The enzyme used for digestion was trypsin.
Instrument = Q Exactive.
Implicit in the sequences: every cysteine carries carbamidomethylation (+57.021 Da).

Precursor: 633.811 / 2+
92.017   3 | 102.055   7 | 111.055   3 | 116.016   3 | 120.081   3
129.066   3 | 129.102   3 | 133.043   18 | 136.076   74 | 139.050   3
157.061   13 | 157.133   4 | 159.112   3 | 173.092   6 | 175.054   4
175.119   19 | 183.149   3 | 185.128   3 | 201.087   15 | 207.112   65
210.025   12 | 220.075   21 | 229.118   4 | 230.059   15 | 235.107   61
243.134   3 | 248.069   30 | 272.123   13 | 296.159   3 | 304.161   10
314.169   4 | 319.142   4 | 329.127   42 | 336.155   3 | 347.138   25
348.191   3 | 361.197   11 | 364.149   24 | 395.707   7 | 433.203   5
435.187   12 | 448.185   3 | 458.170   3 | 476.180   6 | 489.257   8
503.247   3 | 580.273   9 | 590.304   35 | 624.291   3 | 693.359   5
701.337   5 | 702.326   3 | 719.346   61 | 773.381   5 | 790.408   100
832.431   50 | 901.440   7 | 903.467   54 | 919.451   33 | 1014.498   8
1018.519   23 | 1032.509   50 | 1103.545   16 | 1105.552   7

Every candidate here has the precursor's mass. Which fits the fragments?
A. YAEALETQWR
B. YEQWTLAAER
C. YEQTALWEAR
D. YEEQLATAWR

A. Number of matched b and y ions: 12 for A, 3 for B, 2 for C and 3 for D.

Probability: 0.99
What each peak is: 102.055 is imm. E | 136.076 is imm. Y | 157.133 is int AL-28 | 173.092 is int AE-28 | 175.119 is y1 | 185.128 is int AL | 201.087 is int AE | 207.112 is a2 | 235.107 is b2 | 243.134 is int LE | 272.123 is int AEA | 296.159 is int EAL-18 | 314.169 is int EAL | 336.155 is a3 | 361.197 is y2 | 364.149 is b3 | 435.187 is b4 | 489.257 is y3 | 590.304 is y4 | 701.337 is y5-18 | 702.326 is y5-17 | 719.346 is y5 | 832.431 is y6 | 903.467 is y7 | 1014.498 is y8-18 | 1032.509 is y8 | 1103.545 is y9
Likely co-fragmented peptide: CSVEPLFEER [z=2] - 248.069 is b2 | 304.161 is y2 | 347.138 is b3 | 433.203 is y3 | 476.180 is b4 | 580.273 is y4 | 693.359 is y5 | 790.408 is y6 | 919.451 is y7 | 1018.519 is y8 | 1105.552 is y9